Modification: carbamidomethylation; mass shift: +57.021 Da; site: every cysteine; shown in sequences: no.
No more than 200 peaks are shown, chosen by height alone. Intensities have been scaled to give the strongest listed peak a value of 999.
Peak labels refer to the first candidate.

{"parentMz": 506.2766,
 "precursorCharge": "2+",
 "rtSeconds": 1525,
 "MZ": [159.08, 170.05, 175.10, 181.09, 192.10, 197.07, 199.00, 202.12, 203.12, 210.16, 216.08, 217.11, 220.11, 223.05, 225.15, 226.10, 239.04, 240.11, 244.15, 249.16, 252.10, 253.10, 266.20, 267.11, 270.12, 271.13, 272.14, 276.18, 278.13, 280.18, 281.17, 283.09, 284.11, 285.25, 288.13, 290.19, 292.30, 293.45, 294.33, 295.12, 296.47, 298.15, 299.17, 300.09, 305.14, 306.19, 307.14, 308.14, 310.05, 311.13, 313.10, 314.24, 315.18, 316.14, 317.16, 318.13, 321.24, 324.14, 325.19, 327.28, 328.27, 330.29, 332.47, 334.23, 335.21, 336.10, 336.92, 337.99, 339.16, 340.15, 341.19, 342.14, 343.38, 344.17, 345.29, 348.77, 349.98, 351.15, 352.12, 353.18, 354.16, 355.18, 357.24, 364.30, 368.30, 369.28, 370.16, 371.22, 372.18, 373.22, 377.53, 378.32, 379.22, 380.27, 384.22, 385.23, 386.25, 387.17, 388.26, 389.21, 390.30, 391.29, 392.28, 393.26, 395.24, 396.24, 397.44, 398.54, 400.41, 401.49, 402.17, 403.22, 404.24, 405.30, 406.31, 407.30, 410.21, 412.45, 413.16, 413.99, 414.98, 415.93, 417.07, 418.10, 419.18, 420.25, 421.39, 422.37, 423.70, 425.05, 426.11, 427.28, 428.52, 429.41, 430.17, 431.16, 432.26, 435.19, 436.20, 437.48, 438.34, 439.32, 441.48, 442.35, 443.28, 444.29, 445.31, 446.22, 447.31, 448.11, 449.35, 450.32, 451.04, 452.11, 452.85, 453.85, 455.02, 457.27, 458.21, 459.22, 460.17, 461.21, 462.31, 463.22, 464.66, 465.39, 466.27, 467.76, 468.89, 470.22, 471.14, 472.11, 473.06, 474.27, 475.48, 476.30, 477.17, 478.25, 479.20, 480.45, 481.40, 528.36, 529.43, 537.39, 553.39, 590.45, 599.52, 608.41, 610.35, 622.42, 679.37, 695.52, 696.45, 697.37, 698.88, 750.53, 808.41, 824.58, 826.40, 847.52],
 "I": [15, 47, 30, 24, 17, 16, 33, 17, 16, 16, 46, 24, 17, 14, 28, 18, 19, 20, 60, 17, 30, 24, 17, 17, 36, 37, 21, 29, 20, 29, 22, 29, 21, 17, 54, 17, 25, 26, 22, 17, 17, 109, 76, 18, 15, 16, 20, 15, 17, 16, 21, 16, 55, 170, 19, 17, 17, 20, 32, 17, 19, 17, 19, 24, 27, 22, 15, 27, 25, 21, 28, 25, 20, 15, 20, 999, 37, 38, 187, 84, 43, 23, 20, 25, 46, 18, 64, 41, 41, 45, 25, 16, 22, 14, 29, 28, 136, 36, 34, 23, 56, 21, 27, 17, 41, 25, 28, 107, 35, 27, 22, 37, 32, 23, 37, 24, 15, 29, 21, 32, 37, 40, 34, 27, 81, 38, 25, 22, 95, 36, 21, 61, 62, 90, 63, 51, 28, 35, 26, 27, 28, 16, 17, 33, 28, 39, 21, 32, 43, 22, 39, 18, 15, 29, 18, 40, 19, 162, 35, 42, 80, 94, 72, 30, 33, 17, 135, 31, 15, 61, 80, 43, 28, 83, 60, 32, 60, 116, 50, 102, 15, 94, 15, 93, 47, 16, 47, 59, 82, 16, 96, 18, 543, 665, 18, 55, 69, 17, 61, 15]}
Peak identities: 244.15 [y2], 315.18 [y3], 386.25 [y4], 457.27 [y5], 528.36 [y6], 696.45 [y8], 348.77 [y8^2], 398.54 [y9^2], 316.14 [b3], 697.37 [b8], 395.24 [b4-18], 466.27 [b5-18], 288.13 [a3], 298.15 [b3-18 or y3-17], 679.37 [b8-18 or y8-17], 387.17 [y4 iso1], 458.21 [y5 iso1], 529.43 [y6 iso1]
Best candidate: ESVPAAAAAPK
Assignment confidence: 99%
Not ruled out: none in contention
Chemical formula: C44H74N12O15; Precursor error: -1.0 ppm; Explained intensity: 37%; Backbone bonds with an ion: 7 of 10; Protein match: Putative I/6 autoantigen (TCDM_09935, V5D4J9); Residues: 47-57; Organism: Trypanosoma cruzi; Observed mass: 1010.539 Da

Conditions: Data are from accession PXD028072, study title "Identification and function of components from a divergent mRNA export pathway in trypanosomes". The sample under study is from Trypanosoma cruzi Dm28c. Recorded for this sample: strain: Dm28c; genotype: wild type. The peptides result from digestion with trypsin. Mass spectrometer: LTQ Orbitrap XL ETD. Fragment tolerance: 0.5 m/z.